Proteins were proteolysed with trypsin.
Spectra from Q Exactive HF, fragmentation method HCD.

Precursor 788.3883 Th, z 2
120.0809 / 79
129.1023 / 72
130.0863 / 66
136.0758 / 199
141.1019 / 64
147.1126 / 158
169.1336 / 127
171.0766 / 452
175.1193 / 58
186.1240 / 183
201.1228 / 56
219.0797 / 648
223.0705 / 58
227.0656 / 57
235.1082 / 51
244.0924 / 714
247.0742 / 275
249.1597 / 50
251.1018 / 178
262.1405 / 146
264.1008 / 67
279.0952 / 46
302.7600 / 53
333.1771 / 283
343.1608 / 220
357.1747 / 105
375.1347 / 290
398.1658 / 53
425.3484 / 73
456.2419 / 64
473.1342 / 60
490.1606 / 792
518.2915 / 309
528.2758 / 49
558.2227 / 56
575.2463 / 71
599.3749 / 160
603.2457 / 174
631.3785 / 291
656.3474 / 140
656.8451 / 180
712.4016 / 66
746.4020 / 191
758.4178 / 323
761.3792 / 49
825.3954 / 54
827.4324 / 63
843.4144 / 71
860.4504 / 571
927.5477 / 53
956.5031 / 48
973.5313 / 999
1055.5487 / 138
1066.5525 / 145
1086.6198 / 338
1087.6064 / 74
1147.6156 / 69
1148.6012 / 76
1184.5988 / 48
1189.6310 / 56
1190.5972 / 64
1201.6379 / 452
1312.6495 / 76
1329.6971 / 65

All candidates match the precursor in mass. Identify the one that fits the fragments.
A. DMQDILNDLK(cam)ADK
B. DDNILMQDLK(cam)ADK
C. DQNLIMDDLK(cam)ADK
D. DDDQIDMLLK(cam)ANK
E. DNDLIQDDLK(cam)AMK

Option A. Matched b and y ions: 15 for A, 6 for B, 7 for C, 1 for D and 1 for E.

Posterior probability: 0.90
Peak assignments:
973.5313	y8
490.1606	b4
244.0924	internal QD
219.0797	a2
860.4504	y7
1201.6379	y10
1086.6198	y9
518.2915	y4
631.3785	y5
375.1347	b3
333.1771	y3
247.0742	b2
343.1608	internal LND
746.4020	y6
656.8451	y11-NH3^2
603.2457	b5
147.1126	y1
262.1405	y2
656.3474	y11-H2O^2
357.1747	internal QDI
129.1023	y1-H2O
575.2463	a5
843.4144	y7-NH3
130.0863	y1-NH3
1329.6971	y11
456.2419	internal DILN
473.1342	b4-NH3
528.2758	internal NDLK(cam)
956.5031	y8-NH3
1184.5988	y10-NH3